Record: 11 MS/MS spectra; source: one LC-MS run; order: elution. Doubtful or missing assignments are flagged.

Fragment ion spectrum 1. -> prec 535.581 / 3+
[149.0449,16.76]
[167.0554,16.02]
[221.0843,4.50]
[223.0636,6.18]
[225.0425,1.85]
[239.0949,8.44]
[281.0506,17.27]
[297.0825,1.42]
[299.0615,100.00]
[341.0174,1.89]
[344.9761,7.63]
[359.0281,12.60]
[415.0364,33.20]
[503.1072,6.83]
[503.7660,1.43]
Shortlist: none found

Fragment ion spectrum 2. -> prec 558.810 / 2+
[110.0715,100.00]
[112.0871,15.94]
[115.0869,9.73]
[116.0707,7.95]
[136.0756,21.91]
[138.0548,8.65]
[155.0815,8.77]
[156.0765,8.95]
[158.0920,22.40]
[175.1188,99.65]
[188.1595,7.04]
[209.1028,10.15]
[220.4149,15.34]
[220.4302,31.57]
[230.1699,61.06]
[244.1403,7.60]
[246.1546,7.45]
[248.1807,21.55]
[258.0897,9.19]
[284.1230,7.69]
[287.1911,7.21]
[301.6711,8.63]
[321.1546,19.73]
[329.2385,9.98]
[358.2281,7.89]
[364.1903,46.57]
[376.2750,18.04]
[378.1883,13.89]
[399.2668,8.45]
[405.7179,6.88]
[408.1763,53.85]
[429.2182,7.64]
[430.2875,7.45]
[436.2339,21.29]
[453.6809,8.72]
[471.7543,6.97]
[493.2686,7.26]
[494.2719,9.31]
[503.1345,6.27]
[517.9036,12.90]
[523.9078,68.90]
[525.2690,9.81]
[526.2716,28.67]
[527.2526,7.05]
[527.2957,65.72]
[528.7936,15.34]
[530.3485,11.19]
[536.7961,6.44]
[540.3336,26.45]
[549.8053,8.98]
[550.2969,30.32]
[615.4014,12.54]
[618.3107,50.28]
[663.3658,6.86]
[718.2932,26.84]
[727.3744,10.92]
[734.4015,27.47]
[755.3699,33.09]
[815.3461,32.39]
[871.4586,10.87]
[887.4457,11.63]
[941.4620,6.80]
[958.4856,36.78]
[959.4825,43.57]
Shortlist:
1. (+229.16)-GAFTGAHAR, 70%
2. none of these, 30%
Fragment matches: 110.0715 is imm H | 112.0871 is imm R-NH3 | 158.0920 is y1-NH3 | 175.1188 is y1 | 230.1699 is intact tag | 246.1546 is y2 | 287.1911 is b1 | 358.2281 is b2 | 436.2339 is b7++ | 471.7543 is b8++ | 549.8053 is p-H2O++ | 550.2969 is p-NH3++ | 663.3658 is b5 | 734.4015 is b6 | 871.4586 is b7

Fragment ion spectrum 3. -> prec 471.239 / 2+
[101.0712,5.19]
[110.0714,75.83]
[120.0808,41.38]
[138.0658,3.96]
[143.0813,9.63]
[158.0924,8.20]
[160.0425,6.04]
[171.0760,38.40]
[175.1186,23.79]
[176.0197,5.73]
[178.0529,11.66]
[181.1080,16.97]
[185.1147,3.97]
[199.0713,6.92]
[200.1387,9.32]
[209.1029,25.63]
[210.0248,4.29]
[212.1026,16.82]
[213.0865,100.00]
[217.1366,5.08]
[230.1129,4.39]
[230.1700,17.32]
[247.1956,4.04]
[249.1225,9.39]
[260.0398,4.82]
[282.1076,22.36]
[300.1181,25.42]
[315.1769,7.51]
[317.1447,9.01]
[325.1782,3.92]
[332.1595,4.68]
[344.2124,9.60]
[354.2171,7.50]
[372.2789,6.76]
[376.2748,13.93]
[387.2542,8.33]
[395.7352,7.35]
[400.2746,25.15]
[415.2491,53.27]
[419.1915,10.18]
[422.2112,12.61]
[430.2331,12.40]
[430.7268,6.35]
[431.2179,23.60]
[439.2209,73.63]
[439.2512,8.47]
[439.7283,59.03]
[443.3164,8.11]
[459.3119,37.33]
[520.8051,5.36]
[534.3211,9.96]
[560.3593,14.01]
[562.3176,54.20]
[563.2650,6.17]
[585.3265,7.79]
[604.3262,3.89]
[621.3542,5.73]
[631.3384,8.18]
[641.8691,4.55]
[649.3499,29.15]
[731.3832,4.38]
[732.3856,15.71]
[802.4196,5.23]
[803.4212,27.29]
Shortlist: not identified

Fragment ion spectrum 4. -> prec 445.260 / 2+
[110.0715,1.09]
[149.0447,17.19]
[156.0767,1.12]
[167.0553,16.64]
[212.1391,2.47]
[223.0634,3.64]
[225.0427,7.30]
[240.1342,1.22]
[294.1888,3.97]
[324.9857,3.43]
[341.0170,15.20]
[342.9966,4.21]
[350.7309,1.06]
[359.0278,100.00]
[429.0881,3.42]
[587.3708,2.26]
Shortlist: unknown

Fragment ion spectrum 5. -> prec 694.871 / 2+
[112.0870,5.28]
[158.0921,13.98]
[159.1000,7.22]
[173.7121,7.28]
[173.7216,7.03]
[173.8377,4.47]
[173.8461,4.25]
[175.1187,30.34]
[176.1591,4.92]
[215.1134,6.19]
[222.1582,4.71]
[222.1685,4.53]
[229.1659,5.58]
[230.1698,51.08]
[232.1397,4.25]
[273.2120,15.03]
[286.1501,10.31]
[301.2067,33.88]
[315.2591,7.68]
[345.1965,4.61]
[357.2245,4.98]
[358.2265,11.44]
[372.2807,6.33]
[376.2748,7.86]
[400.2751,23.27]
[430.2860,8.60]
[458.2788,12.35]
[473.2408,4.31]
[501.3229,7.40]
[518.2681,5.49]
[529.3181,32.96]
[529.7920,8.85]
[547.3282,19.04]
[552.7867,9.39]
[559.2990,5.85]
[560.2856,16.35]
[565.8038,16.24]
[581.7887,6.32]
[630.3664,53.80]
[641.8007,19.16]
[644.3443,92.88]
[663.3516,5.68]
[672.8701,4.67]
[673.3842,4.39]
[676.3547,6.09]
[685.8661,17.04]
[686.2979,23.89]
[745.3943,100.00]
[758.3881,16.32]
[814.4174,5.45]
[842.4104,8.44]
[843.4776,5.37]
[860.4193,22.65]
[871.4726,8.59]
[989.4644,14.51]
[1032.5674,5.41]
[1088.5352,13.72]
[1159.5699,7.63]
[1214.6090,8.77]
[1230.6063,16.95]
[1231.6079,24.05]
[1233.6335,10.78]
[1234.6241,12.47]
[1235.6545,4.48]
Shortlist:
1. (+229.16)-AVEC(+57.02)LHAFGR, 70%
2. none of these, 30%
Fragment matches: 112.0870 is imm R-NH3 | 158.0921 is y1-NH3 | 175.1187 is y1 | 215.1134 is y2-NH3 | 230.1698 is intact tag | 232.1397 is y2 | 273.2120 is a1 | 301.2067 is b1 | 372.2807 is a2 | 400.2751 is b2 | 501.3229 is a3 | 529.3181 is b3 | 685.8661 is p-H2O++ | 860.4193 is y7 | 989.4644 is y8 | 1088.5352 is y9 | 1214.6090 is b9

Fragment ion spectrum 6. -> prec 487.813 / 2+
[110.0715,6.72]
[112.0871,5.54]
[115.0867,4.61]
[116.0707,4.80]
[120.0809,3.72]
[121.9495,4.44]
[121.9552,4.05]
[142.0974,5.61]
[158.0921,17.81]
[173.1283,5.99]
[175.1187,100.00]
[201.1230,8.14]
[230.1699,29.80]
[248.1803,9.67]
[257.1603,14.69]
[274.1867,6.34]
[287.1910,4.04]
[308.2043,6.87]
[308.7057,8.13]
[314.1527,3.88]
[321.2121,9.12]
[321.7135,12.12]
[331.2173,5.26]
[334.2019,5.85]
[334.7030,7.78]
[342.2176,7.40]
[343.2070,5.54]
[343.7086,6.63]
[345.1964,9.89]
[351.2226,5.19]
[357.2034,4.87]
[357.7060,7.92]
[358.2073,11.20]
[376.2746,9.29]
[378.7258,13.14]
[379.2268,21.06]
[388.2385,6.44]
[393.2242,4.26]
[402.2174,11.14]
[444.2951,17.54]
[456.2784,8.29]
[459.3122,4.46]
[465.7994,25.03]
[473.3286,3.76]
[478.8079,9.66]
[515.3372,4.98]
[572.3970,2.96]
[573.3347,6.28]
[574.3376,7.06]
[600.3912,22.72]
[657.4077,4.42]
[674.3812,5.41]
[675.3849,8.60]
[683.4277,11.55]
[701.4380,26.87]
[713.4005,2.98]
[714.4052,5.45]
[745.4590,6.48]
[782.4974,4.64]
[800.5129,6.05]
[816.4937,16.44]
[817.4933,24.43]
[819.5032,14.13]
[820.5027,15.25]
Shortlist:
1. (+229.16)-GTVITVR, 75%
2. none of these, 25%
Fragment matches: 112.0871 is imm R-NH3 | 158.0921 is y1-NH3 | 175.1187 is y1 | 230.1699 is intact tag | 257.1603 is y2-NH3 | 274.1867 is y2 | 287.1910 is b1 | 358.2073 is y3-NH3 | 388.2385 is b2 | 459.3122 is a3 | 478.8079 is p-H2O++ | 572.3970 is a4 | 600.3912 is b4 | 683.4277 is b5-H2O | 701.4380 is b5 | 782.4974 is b6-H2O | 800.5129 is b6

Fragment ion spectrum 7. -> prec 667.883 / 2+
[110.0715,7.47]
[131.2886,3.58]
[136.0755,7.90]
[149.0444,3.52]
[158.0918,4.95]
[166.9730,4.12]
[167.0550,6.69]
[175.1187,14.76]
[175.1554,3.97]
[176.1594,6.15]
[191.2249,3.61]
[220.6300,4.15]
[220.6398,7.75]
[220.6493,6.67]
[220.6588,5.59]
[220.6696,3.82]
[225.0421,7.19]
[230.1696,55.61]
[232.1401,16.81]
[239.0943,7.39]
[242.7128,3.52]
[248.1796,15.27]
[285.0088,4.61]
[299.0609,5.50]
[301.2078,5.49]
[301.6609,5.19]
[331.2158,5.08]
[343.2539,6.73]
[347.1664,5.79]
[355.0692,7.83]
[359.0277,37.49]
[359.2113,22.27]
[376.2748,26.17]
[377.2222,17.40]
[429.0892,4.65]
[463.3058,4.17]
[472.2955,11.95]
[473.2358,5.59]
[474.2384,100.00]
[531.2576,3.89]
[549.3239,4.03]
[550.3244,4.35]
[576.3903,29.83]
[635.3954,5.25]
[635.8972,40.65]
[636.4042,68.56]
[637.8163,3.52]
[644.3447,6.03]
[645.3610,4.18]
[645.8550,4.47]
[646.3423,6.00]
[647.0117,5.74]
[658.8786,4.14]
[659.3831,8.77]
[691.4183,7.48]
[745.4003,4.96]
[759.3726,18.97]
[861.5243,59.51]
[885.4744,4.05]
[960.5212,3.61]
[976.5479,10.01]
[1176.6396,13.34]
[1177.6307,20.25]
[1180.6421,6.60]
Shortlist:
1. (+229.16)-EEAEALSK(+229.16), 35%
2. none of these, 65%
Fragment matches: 230.1696 is intact tag | 331.2158 is a1 | 359.2113 is b1 | 376.2748 is y1 | 463.3058 is y2 | 576.3903 is y3 | 658.8786 is p-H2O++ | 759.3726 is b5 | 976.5479 is y7

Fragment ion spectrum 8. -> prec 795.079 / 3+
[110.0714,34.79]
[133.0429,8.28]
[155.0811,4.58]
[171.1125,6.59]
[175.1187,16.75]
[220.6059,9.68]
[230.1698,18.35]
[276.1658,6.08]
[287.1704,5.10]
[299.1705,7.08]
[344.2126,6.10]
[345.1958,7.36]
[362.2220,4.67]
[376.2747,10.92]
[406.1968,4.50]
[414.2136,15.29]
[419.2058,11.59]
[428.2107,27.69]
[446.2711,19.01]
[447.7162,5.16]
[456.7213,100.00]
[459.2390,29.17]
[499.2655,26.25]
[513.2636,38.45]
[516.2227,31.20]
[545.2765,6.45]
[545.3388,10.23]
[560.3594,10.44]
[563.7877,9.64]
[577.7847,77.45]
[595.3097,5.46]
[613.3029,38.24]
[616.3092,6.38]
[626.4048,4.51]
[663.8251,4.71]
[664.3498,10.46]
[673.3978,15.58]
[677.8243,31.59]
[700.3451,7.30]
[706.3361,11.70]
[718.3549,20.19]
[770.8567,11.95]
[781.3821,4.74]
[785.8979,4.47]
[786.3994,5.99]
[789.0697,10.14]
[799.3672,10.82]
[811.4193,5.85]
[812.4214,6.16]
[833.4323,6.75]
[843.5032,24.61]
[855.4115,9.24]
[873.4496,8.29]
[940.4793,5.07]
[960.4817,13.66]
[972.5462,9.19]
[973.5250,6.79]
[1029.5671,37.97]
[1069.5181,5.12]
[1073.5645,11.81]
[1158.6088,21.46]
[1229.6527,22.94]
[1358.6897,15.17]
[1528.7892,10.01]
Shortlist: no reliable match

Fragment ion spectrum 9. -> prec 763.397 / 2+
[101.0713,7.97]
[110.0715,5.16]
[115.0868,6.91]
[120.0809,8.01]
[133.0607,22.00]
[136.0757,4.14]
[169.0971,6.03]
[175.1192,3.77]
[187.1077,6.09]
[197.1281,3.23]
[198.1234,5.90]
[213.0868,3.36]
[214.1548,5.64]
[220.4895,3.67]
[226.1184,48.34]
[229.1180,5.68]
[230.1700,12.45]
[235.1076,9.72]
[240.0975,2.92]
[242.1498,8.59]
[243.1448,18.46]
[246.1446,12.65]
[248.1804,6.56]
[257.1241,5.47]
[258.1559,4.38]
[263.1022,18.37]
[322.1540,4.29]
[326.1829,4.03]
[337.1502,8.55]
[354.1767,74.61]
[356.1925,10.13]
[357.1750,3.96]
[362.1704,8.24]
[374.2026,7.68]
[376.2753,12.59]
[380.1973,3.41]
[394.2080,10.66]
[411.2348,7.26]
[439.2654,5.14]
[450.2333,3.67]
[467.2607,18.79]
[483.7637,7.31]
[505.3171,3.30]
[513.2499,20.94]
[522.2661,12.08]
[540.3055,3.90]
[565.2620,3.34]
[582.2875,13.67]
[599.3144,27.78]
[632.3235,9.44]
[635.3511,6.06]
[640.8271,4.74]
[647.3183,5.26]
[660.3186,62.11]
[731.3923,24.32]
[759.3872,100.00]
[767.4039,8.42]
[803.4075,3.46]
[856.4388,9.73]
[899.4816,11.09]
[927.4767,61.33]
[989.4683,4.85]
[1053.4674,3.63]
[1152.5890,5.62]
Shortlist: none found

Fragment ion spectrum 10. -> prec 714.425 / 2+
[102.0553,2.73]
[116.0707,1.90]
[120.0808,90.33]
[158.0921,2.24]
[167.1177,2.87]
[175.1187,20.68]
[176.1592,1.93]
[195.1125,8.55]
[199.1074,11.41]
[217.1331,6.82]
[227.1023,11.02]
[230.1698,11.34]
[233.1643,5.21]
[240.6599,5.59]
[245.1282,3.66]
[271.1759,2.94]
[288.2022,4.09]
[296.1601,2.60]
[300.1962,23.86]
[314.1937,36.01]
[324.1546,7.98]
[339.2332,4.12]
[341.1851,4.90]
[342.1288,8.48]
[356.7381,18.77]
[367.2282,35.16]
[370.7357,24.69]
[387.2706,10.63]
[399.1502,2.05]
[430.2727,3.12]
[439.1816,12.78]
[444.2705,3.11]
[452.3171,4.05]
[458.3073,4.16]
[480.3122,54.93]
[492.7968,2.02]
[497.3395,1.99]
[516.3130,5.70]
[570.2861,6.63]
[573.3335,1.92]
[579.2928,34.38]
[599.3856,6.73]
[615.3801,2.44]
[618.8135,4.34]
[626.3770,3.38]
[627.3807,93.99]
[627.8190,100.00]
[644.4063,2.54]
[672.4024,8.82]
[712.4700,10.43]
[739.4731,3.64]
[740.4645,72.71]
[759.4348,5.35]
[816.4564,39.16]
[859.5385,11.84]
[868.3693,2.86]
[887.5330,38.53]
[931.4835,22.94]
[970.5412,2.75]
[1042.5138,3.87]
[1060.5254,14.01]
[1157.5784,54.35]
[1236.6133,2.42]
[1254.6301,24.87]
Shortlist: not identified
Seems to contain ions of: (+229.16)-HLFIFPPEDGSGVEVLR/3 at m/z 714.39, with 175.1187 is y1 | 288.2022 is y2 | 387.2706 is y3 | 480.3122 is b2 | 516.3130 is y4 | 615.3801 is y5 | 627.3807 is b3 | 672.4024 is y6 | 740.4645 is b4 | 759.4348 is y7 | 816.4564 is y8 | 887.5330 is b5 | 931.4835 is y9 | 1060.5254 is y10 | 1157.5784 is y11 | 1254.6301 is y12

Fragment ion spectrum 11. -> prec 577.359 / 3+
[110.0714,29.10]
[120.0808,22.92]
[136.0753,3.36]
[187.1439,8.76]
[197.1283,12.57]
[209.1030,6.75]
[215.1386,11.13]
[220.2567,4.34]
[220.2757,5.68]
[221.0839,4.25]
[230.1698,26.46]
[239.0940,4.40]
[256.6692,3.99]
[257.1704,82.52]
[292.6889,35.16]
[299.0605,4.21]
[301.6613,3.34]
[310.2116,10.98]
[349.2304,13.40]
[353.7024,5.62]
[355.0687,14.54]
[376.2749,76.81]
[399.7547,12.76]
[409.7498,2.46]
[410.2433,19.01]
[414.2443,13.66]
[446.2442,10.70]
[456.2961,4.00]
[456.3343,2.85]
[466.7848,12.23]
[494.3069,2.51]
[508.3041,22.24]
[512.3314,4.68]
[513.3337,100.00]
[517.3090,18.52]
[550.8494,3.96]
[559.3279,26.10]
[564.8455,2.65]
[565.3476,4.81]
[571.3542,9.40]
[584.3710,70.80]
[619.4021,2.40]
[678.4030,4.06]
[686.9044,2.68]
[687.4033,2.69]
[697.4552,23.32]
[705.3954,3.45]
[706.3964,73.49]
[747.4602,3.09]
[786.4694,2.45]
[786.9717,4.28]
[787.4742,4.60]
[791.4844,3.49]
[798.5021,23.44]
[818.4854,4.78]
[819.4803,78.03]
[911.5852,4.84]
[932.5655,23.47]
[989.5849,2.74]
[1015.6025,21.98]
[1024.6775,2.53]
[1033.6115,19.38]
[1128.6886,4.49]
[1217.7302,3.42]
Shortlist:
1. (+229.16)-SEIFLLTLAHK(+229.16), 99%
Fragment matches: 110.0714 is imm H | 120.0808 is imm F | 187.1439 is int LT-CO | 197.1283 is int LT-H2O | 209.1030 is int AH | 215.1386 is int LT | 230.1698 is intact tag | 257.1704 is y2++ | 292.6889 is y3++ | 349.2304 is y4++ | 376.2749 is y1 | 399.7547 is y5++ | 446.2442 is b2 | 456.2961 is y6++ | 513.3337 is y2 | 559.3279 is b3 | 571.3542 is p-H2O+++ | 584.3710 is y3 | 678.4030 is a4 | 697.4552 is y4 | 706.3964 is b4 | 791.4844 is a5 | 798.5021 is y5 | 819.4803 is b5 | 911.5852 is y6 | 932.5655 is b6 | 1015.6025 is b7-H2O | 1024.6775 is y7 | 1033.6115 is b7 | 1128.6886 is b8-H2O | 1217.7302 is b9

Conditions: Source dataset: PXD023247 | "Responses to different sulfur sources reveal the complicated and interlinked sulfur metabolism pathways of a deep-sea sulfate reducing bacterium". Taxonomy: Oceanidesulfovibrio marinus. Conditions of this sample: run type: fraction series; strain: CS1; material: cells. Proteins were subjected to digestion with trypsin. The measurements used Q Exactive Plus as the mass spectrometer and HCD for fragmentation.